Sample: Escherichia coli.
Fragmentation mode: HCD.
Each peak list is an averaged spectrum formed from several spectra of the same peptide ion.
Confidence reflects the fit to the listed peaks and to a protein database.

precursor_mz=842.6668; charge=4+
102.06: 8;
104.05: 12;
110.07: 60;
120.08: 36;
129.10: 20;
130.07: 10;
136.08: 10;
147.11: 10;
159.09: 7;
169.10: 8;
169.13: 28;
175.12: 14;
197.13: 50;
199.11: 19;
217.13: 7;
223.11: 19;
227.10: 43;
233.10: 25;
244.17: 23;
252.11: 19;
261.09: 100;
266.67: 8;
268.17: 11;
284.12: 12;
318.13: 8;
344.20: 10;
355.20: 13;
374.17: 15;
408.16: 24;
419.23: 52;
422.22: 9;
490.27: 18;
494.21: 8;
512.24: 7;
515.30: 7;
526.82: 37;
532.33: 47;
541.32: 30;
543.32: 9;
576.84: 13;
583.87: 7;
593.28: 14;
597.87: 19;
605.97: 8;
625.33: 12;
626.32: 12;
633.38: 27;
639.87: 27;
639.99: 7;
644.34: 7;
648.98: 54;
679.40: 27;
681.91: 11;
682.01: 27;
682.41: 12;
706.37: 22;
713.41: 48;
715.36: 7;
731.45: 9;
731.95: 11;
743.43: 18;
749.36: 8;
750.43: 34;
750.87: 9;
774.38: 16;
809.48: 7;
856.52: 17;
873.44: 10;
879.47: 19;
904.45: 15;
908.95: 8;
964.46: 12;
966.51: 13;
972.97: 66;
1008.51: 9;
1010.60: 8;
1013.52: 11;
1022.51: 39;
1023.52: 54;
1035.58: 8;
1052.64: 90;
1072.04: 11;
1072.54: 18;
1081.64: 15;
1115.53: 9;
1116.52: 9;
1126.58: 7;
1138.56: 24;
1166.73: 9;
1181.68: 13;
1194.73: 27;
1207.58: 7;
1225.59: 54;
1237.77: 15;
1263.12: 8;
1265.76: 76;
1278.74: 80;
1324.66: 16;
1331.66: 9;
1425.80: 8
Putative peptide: HNGGQVIHSADERVPFAEVVSDGSEAFPFLR
Match confidence: 99%
PTMs: none | Cleavages seen: 19 of 30 | Residues the ladder does not order: H1-N2, G3-Q5, S9-D11, E12-V14, P15-A17, P28-L30
Identified fragments: 102.06 [immonium E] | 110.07 [immonium H] | 120.08 [immonium F] | 175.12 [y1] | 252.11 [b2] | 266.67 [y4(2+)] | 344.20 [internal VPF] | 422.22 [b8(2+)] | 494.21 [b5] | 515.30 [y4-NH3] | 532.33 [y4] | 593.28 [b6] | 605.97 [b17(3+)] | 648.98 [b18(3+)] | 679.40 [y5] | 682.01 [b19(3+)] | 706.37 [b7] | 750.43 [y6] | 750.87 [b14(2+)] | 879.47 [y7] | 964.46 [b18-NH3(2+)] | 966.51 [y8] | 972.97 [b18(2+)] | 1022.51 [b19(2+)] | 1023.52 [y9] | 1072.04 [b20(2+)] | 1072.54 [b20(2+) isotope] | 1116.52 [b11] | 1126.58 [y20(2+)] | 1138.56 [y10] | 1207.58 [y11-H2O] | 1225.59 [y11] | 1263.12 [y23(2+)] | 1324.66 [y12] | 1331.66 [y24(2+)]